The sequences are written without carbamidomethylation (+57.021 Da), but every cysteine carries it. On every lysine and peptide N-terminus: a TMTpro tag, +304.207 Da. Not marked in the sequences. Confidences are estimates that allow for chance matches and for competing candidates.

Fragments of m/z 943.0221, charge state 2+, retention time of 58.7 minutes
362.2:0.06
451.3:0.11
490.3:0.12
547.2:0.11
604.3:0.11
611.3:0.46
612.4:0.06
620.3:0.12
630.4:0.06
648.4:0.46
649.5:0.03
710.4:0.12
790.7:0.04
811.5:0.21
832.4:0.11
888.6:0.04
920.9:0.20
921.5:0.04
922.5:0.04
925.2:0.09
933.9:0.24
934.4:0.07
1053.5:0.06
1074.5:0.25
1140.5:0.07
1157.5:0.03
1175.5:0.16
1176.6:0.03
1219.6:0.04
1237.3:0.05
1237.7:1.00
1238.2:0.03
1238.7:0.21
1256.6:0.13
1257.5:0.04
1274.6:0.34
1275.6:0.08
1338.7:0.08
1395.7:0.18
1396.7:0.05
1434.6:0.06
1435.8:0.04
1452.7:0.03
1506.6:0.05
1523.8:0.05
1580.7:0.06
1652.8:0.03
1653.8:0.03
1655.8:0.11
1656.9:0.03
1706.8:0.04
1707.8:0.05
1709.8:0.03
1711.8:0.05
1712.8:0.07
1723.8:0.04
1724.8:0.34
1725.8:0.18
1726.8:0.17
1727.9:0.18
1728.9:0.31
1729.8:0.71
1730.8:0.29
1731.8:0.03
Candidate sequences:
- GQGTPSLETVCK | very strong
Calculated mass: 1884.0272 Da | Error: +1.3 ppm | Explained intensity: 56% | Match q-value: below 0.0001 | Protein match: Uncharacterized protein (KY5_6403c, A0A291QI82) | Taxon: Streptomyces formicae | Neutral mass: 1884.030 Da | Residues the ladder does not order: L7-E8
Ion assignments: 1237.7 -> y8, 611.3 -> y2, 648.4 -> b4, 1274.6 -> b10, 1074.5 -> b8, 933.9 -> prec-H2O++, 811.5 -> y4, 1395.7 -> y10, 1175.5 -> b9, 1256.6 -> b10-H2O, 620.3 -> a4, 490.3 -> b2, 710.4 -> y3, 451.3 -> y1, 547.2 -> b3, 832.4 -> b6, 1338.7 -> y9, 1275.6 -> b10 13C, 1140.5 -> y7, 1434.6 -> b11, 1053.5 -> y6, 362.2 -> b1, 612.4 -> y2 13C, 630.4 -> b4-H2O, 1523.8 -> y11, 1396.7 -> y10 13C, 1435.8 -> b11 13C, 1219.6 -> y8-H2O, 1157.5 -> b9-H2O, 1176.6 -> b9 13C, 649.5 -> b4 13C

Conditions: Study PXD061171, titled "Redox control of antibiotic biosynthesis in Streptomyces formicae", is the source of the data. The material is from Streptomyces formicae. Sample conditions: material: whole-cell biomass; medium: SFM agar; time: 5 days growth. Protein digestion was performed with trypsin. Mass spectrometer Orbitrap Eclipse, fragmentation CID. Fragment tolerance: 0.5 m/z.